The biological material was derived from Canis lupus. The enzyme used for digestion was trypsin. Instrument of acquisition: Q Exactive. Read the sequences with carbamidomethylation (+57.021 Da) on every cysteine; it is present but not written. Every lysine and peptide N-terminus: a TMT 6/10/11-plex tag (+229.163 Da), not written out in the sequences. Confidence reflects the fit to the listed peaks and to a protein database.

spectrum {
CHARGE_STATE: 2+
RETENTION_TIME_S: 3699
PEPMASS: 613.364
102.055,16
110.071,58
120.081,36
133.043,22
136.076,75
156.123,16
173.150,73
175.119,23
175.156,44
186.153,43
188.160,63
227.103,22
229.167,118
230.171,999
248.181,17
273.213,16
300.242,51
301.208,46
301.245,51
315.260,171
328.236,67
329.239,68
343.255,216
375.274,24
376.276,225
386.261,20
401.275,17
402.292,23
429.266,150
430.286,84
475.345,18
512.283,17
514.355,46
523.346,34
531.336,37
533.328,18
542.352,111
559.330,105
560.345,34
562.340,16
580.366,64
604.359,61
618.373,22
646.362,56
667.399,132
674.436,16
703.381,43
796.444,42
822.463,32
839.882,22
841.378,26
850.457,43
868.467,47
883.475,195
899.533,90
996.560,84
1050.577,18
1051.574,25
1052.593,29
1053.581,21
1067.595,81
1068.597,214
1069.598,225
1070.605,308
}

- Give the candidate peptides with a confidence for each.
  {"LSESGFK": "almost certain"}

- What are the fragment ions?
  cleaved tag 230.17
y1 376.28
b1 343.26
y6 883.48
a1 315.26
y4 667.40
b3 559.33
b2 430.29
y3 580.37
precursor-H2O^2 604.36
b4 646.36
b6 850.46
b5 703.38
y5 796.44
a3 531.34
imm F 120.08
y2 523.35
a2 402.29
imm E 102.06

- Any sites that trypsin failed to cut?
  The peptide contains none.

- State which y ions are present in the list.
  y1, y2, y3, y4, y5 and y6.

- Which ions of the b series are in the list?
  b1, b2, b3, b4, b5 and b6.